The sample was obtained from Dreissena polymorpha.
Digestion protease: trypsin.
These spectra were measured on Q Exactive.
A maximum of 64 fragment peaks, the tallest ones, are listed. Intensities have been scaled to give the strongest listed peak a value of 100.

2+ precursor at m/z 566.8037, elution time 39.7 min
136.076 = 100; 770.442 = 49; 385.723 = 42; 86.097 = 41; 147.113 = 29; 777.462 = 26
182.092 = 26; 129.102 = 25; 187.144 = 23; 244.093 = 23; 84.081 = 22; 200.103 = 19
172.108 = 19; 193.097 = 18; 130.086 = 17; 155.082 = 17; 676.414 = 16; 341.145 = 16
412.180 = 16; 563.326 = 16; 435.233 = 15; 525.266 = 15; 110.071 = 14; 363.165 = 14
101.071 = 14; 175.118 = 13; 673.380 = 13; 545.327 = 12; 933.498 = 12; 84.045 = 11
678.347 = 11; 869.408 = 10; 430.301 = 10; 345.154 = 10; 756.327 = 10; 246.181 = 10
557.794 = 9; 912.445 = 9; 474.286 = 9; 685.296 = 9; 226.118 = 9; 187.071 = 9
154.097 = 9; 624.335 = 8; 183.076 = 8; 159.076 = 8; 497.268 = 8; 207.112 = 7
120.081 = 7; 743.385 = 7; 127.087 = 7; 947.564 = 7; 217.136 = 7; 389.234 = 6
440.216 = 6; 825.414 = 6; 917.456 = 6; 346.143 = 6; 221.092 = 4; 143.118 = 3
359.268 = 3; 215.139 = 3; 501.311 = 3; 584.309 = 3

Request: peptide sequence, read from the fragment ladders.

Given a precursor m/z of 566.8037 and a charge of 2+, the neutral mass equals 1131.593 Da.

y ladder, starting at 19.018 for water plus a proton, read from the C-terminus:
y1 147.113: +128.095 = K
y2 246.181: +99.068 = V
y3 359.268: +113.087 = L/I
y4 430.301: +71.033 = A
y5 545.327: +115.026 = D
y6 673.380: +128.053 = Q
y7 770.442: +97.062 = P
y8 933.498: +163.056 = Y
Between the last y ion and the whole peptide (MH+): 199.10 = a gap that fits A + Q (order open)

b series, N-terminal residue first, counted from a proton (1.007):
b2 200.103: +199.096 = a gap that fits A + Q (order open)
b3 363.165: +163.062 = Y

Combined: [gap 199.096]YPQDALVK. These steps give only the mass of each gap. Read L as L or I.

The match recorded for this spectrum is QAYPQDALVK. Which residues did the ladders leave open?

The gap of 199.096 is QA, calculated 199.096.
Calculated mass 1131.592 Da; observed 1131.593 Da.

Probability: 0.99
Annotated peaks: 147.113 y1, 246.181 y2, 359.268 y3, 430.301 y4, 545.327 y5, 673.380 y6, 770.442 y7, 385.723 y7 2+, 933.498 y8, 200.103 b2, 363.165 b3, 129.102 y1-H2O, 130.086 y1-NH3, 182.092 b2-H2O, 183.076 b2-NH3, 345.154 b3-H2O, 346.143 b3-NH3, 685.296 b6-H2O, 756.327 b7-H2O, 869.408 b8-H2O, 101.071 a1, 172.108 a2, 557.794 prec-H2O 2+, 226.118 int. PQ, 341.145 int. PQD, 412.180 int. PQDA, 525.266 int. PQDAL, 624.335 int. PQDALV, 84.045 imm. Q-NH3, 84.081 imm. K-NH3, 86.097 imm. L/I, 136.076 imm. Y
Probably mixed in: DAGLTIKPYR (2+, m/z 567.32): 175.118 y1, 187.071 b2, 244.093 b3, 435.233 y3, 563.326 y4, 676.414 y5, 777.462 y6, 947.564 y8